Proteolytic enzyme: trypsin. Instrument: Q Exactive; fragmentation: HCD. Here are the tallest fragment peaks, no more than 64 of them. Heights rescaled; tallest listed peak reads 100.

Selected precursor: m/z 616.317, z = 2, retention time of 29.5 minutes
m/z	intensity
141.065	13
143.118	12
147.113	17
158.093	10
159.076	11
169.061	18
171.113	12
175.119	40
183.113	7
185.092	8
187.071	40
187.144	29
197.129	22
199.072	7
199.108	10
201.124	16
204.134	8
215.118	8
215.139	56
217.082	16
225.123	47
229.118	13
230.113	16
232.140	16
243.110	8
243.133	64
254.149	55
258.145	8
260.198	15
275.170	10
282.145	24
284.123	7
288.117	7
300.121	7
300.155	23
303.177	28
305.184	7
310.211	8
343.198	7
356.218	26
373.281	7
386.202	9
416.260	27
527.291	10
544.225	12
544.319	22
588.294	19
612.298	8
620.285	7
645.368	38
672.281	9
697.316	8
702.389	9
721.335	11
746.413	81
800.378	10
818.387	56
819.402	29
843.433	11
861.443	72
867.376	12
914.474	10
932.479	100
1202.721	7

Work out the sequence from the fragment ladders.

Since the precursor at m/z 616.317 has charge 2+, its neutral mass is 1230.619 Da.

Here is the y series, read from the C-terminus and starting from water plus a proton (19.018):
y1 175.119: +156.101 = R
y2 232.140: +57.021 = G
y3 303.177: +71.037 = A
y4 416.260: +113.083 = L/I
y5 544.319: +128.059 = Q
y6 645.368: +101.049 = T
y7 746.413: +101.045 = T
y8 861.443: +115.030 = D
y9 932.479: +71.036 = A
Gap between the last y ion and the whole peptide (MH+): 299.15 = perhaps L/I + W (order unknown)

b series from the N-terminal end, starting value H+ (1.007):
b 187.071: +186.064 = perhaps W, or A + D, or E + G (order unknown)
b 300.155: +113.084 = L/I

Putting the steps together: [186.064]LADTTQLAGR. This is not a full sequence. I and L are not distinguished.

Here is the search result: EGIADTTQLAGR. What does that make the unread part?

186.064 = EG (calculated 186.064)
The whole peptide comes to 1230.620 Da, against 1230.619 measured.

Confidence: 0.99
What each peak is:
| m/z | ion |
|---|---|
| 143.118 | GI-CO internal |
| 158.093 | y1-NH3 |
| 159.076 | a2 |
| 169.061 | b2-H2O |
| 171.113 | GI internal |
| 175.119 | y1 |
| 187.071 | b2 |
| 199.072 | DT-H2O internal |
| 217.082 | DT internal |
| 230.113 | TQ internal |
| 232.140 | y2 |
| 282.145 | b3-H2O |
| 288.117 | ADT internal |
| 300.155 | b3 |
| 303.177 | y3 |
| 343.198 | TQL internal |
| 416.260 | y4 |
| 527.291 | y5-NH3 |
| 544.319 | y5 |
| 645.368 | y6 |
| 746.413 | y7 |
| 843.433 | y8-H2O |
| 861.443 | y8 |
| 914.474 | y9-H2O |
| 932.479 | y9 |